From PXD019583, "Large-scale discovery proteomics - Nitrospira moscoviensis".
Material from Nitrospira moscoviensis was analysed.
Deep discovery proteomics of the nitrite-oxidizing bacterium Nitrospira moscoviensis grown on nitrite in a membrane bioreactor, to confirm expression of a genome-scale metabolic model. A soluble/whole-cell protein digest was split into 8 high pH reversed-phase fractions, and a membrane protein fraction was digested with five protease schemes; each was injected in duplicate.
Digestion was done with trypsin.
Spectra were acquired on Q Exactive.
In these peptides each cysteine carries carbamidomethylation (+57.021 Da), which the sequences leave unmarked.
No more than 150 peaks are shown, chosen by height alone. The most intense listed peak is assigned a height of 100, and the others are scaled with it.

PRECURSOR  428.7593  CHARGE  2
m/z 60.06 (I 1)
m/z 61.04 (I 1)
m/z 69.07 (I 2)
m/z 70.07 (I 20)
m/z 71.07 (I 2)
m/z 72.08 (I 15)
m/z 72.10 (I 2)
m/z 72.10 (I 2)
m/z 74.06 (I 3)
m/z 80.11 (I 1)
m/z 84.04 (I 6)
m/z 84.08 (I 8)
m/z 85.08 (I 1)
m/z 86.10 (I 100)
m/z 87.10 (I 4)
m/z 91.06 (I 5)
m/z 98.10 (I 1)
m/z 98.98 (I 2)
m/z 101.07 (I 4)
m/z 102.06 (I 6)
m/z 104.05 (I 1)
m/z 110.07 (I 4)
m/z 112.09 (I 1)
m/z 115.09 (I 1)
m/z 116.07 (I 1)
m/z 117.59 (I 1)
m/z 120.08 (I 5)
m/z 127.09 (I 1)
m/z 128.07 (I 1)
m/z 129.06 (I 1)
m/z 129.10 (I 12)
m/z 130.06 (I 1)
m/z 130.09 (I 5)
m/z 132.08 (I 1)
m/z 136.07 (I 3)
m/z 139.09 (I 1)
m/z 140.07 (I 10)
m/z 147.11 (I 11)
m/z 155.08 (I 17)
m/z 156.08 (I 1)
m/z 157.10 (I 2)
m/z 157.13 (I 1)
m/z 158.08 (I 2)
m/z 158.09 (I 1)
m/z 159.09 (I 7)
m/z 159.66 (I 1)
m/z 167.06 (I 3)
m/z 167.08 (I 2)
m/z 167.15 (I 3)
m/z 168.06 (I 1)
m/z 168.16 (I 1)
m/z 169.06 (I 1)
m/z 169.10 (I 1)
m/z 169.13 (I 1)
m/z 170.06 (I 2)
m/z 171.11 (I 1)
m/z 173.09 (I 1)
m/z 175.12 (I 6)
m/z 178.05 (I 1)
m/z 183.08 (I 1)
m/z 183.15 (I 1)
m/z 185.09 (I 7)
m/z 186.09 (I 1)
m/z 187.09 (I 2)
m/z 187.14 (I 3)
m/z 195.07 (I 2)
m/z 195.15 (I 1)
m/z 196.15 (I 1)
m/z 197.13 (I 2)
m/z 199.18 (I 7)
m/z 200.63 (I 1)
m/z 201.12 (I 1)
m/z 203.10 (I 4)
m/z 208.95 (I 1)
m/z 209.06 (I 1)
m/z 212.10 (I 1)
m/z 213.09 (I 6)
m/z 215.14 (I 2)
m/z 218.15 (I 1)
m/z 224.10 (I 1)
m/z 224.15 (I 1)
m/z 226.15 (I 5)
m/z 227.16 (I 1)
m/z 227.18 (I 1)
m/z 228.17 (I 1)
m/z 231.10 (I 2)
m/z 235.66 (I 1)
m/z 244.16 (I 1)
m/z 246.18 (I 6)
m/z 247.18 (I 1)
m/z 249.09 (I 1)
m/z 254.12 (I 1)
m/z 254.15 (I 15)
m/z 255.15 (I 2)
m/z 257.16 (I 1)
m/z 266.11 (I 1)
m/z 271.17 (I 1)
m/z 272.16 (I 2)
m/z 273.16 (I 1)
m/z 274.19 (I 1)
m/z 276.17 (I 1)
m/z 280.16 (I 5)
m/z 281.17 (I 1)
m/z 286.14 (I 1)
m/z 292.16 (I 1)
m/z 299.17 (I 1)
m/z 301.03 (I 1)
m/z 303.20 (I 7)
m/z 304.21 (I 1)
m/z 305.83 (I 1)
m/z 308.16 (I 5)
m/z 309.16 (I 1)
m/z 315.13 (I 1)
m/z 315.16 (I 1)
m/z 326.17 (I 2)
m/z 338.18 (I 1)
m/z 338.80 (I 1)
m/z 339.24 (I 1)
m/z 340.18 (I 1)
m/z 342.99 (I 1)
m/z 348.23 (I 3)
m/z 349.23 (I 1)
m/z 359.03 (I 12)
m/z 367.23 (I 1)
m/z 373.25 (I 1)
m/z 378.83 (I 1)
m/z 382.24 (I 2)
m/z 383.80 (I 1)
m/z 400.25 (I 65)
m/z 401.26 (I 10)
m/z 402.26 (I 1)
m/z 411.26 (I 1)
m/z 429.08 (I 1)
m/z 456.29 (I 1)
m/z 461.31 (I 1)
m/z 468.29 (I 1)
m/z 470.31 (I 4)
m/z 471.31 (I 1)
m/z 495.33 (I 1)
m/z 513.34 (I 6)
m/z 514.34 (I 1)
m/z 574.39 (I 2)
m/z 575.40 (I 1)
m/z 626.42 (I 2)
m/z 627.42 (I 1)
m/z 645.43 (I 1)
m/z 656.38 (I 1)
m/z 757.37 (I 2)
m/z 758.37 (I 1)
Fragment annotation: immonium P (70.07); immonium P iso1 (71.07); immonium V (72.08); immonium T (74.06); immonium E-H2O (84.04); immonium K-NH3 (84.08); immonium K-NH3 iso1 (85.08); immonium L/I (86.10); immonium L/I iso1 (87.10); a1+ (102.06); internal PG-CO (127.09); y1-H2O+ (129.10); y1-NH3+ (130.09); y1+ (147.11); internal PG (155.08); internal PG iso1 (156.08); internal GV (157.10); internal TL-CO (187.14); internal TL-H2O (197.13); internal LI-CO (199.18); y4++ (200.63); a2+ (203.10); b2-H2O+ (213.09); internal TL (215.14); internal LI (227.18); y2-H2O+ (228.17); b2+ (231.10); y2+ (246.18); y2+ iso1 (247.18); internal PGV (254.15); internal PGV iso1 (255.15); y3+ (303.20); y3+ iso1 (304.21); b3-H2O+ (326.17); internal IPGV (367.23); y4-H2O+ (382.24); y4+ (400.25); y4+ iso1 (401.26); y4+ iso2 (402.26); y5+ (513.34); y5+ iso1 (514.34); y6+ (626.42); y6+ iso1 (627.42)
Sequence: ETLIPGVK, confident, 99%
PTMs: none; Monoisotopic mass: 855.5066 Da; Mass error: -2.9 ppm; Intensity explained: 67%; Bonds covered: 6 of 7; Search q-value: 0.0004; From protein: Iron-sulfur cluster carrier protein (mrp, A0A0K2GD16); Protein's organism: Nitrospira moscoviensis